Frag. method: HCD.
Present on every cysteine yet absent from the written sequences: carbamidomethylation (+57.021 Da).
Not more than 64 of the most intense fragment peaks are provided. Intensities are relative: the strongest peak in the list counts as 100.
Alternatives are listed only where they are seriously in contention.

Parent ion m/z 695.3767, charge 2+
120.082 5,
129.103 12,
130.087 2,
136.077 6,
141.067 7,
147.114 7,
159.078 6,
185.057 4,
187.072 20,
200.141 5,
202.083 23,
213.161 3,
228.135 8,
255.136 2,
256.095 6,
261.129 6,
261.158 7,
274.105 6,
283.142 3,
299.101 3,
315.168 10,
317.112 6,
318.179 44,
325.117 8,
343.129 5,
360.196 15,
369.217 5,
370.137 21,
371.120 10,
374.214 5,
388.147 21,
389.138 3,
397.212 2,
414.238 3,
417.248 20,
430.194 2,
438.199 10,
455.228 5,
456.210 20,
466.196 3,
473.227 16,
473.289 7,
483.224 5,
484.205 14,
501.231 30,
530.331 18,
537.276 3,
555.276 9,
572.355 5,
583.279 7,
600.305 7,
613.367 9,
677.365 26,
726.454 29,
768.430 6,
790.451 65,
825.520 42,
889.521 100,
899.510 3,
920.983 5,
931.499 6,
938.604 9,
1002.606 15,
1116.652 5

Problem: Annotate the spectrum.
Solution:
129.10  y1-H2O
130.09  y1-NH3
147.11  y1
159.08  a2
187.07  b2
200.14  int NI-CO
202.08  int SN
213.16  int IV
228.14  int NI
256.10  b3-H2O
261.13  int IM(ox)
261.16  y2
274.11  b3
299.10  int DSN-H2O
315.17  int SNI
317.11  int DSN
318.18  y3
360.20  int VIM(ox)
370.14  b4-H2O
371.12  b4-NH3
374.21  int IM(ox)L
388.15  b4
414.24  int SNIV
417.25  y4
430.19  int DSNI
483.22  b5-H2O
484.21  b5-NH3
501.23  b5
530.33  y5
583.28  b6-NH3
600.31  b6
613.37  y6-CH4SO
677.37  y6
726.45  y7-CH4SO
790.45  y7
825.52  y8-CH4SO
889.52  y8
938.60  y9-CH4SO
1002.61  y9
1116.65  y10

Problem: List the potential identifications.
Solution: ADSNIVIM(ox)LVGNK (very high)

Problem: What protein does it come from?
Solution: Ras-related protein Rab-11B (RAB11B, Q15907), residues 113 to 125; it is shared, with other genes numbering 1.